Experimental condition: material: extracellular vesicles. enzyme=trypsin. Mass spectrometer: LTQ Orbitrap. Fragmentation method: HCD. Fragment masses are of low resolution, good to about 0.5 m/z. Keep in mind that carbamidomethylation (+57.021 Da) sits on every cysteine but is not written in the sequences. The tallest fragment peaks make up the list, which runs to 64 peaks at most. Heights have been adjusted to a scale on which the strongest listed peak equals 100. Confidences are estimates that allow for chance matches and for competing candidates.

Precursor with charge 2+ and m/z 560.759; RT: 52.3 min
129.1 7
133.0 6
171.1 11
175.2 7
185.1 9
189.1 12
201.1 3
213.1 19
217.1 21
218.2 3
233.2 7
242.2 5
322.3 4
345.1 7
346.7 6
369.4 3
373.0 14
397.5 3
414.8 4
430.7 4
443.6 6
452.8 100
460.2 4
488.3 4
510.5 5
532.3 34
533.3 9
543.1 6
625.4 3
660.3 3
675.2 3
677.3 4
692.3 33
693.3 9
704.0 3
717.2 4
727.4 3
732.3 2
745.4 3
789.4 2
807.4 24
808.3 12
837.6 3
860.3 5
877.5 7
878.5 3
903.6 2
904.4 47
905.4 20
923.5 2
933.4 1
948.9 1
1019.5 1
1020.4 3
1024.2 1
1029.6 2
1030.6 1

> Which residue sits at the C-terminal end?
Arginine (R).

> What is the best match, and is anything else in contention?
TDPDCPIFR
Confidence in the match: confident

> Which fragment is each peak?
y1 (175.2) | y2 (322.3) | y4 (532.3) | y5 (692.3) | y5²⁺ (346.7) | y6 (807.4) | y7 (904.4) | y7²⁺ (452.8) | b2 (217.1) | y5-NH3 (675.2) | y6-H2O (789.4) | a2 (189.1) | y4 M+1 (533.3) | y5 M+1 (693.3) | y6 M+1 (808.3) | y7 M+1 (905.4)

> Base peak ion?
The identity of the m/z 452.8 peak is y7²⁺: the last 7 residues (PDCPIFR), charge 2+.

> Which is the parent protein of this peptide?
P2X purinoceptor 4a (p2rx4a, F8W463), residues 226 to 234.

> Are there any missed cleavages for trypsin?
It has none.